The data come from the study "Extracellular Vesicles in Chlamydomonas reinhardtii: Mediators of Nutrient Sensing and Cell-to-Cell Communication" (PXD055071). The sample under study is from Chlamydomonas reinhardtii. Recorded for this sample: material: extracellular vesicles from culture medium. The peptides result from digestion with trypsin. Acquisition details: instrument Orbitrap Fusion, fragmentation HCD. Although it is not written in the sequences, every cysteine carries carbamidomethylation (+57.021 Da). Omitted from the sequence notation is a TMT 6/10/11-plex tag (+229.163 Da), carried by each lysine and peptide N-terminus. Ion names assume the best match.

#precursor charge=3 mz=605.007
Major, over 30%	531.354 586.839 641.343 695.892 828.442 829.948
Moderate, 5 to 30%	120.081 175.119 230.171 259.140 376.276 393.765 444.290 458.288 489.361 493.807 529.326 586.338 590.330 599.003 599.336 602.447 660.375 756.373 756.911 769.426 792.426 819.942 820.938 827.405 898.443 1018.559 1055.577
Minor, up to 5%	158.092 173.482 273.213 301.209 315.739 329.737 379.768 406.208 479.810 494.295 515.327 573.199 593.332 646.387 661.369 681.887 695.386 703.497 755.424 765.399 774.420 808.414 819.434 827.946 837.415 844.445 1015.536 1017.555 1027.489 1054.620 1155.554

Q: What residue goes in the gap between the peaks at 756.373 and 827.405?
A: The peaks are 71.032 apart, matching alanine (A) with residue mass 71.037.

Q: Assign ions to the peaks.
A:
y1 +R 175.119
y5 641.343
y6 +D 756.373
y7 +A 827.405
y8 +A 898.443
y9 +E 1027.489
y10 +Q 1155.554
y11 2+ +K 756.911
b1 +A 301.209
b2 2+ +K 329.737
b3 2+ +Q 393.765
b4 2+ +E 458.288
b5 2+ +A 493.807
b6 2+ +A 529.326
b7 2+ +D 586.839
b8 2+ +F 660.375
b9 2+ +A 695.892
b10 2+ +F 769.426
b11 2+ +T 819.942
y1-NH3 158.092
y2-NH3 259.140
y3-NH3 406.208
a1 273.213
parent-H2O 3+ 599.003
parent-NH3 3+ 599.336
F immonium 120.081
whole tag 230.171

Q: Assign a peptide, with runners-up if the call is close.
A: {"AKQEAADFAFTR": "confident, 99%"}

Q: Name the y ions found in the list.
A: y1, y5, y6, y7, y8, y9, y10 and y11.

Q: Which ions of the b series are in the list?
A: b1, b2, b3, b4, b5, b6, b7, b8, b9, b10 and b11.

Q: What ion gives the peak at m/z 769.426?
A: Identity of m/z 769.426: b10 2+ - the first 10 residues (AKQEAADFAF), charge 2+.